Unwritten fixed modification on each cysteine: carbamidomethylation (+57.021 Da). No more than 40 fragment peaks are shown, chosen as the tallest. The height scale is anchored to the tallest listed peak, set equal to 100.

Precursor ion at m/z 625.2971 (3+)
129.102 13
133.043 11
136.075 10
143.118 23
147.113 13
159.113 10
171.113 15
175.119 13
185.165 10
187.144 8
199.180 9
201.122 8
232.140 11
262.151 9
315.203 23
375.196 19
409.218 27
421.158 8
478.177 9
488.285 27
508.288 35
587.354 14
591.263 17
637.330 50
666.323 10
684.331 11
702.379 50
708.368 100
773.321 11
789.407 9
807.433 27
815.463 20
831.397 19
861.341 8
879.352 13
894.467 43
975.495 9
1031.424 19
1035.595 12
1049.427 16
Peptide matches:
1. AVCM[+15.9949]ISNSTSVAEVFSR (99%)
PTMs: oxidation on M4 | Bond coverage: 11 of 16 | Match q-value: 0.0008 | Precursor neutral mass: 1872.869 Da
Explained peaks: 708.368: y6, 637.330: y5, 894.467: y8, 508.288: y4, 807.433: y7, 409.218: y3, 143.118: a2, 591.263: b5, 171.113: b2, 175.119: y1, 133.043: C(cam) immonium, 478.177: b4, 262.151: y2, 421.158: int CM[+15.9949]I, 201.122: int IS

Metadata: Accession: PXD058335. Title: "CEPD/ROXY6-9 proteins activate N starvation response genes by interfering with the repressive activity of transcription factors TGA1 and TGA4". Taxon: Arabidopsis thaliana. Enzyme used for proteolysis: trypsin. Note that the instrument was Q Exactive HF. These are deconvoluted peaks, so an ion of higher charge, the precursor included, can appear at its 1+ m/z.